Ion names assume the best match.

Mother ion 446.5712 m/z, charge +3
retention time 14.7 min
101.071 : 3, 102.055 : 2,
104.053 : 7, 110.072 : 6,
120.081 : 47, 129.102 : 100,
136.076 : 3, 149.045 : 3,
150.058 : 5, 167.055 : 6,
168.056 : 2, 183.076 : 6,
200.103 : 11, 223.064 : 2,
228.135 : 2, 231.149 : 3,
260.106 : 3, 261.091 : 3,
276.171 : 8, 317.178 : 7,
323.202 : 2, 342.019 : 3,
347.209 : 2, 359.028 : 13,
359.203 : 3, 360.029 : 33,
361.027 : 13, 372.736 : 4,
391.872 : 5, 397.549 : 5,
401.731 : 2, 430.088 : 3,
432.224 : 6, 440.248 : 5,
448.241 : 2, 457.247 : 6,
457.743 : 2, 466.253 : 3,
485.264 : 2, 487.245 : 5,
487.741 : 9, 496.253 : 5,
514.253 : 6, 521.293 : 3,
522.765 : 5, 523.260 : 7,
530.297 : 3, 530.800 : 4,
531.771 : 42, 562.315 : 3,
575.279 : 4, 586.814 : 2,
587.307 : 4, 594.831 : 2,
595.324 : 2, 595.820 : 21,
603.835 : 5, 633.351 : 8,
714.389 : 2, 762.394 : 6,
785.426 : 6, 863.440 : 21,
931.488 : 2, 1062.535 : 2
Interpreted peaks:
- 150.058: y1 +M
- 562.315: y4 +RKQ
- 633.351: y5 +A
- 317.178: y5++
- 762.394: y6 +E
- 863.440: y7 +T
- 432.224: y7++
- 496.253: y8++ +Q
- 1062.535: y9 +A
- 531.771: y9++
- 595.820: y10++ +K
- 397.549: y10+++
- 276.171: b2 +FK
- 347.209: b3 +A
- 530.800: b9++
- 594.831: b10++ +Q
- 260.106: y2-H2O
- 261.091: y2-NH3
- 487.245: y8-H2O++
- 487.741: y8-NH3++
- 522.765: y9-H2O++
- 523.260: y9-NH3++
- 586.814: y10-H2O++
- 587.307: y10-NH3++
- 457.743: b8-H2O++
- 200.103: int(AQ)
- 101.071: Imm-Q
- 102.055: Imm-E
- 104.053: Imm-M
- 120.081: Imm-F
Interpretation: FKAQTEARKQM
Reliability: 0.99
Elemental formula: C57H96N18O17S | Theoretical neutral mass: 1336.6922 Da | Organism: Homo sapiens | Termini: one end was not made by the enzyme

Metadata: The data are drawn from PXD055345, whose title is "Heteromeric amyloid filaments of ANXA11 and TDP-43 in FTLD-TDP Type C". This one is from Homo sapiens. Experimental condition: material: prefrontal cortex, sarkosyl-insoluble filament extract; clinical group: FTLD-TDP type C; extract: sarkosyl-insoluble, chymotrypsin digest; fraction: 4. The protease used was chymotrypsin. Spectra were recorded on Q Exactive Plus using HCD fragmentation.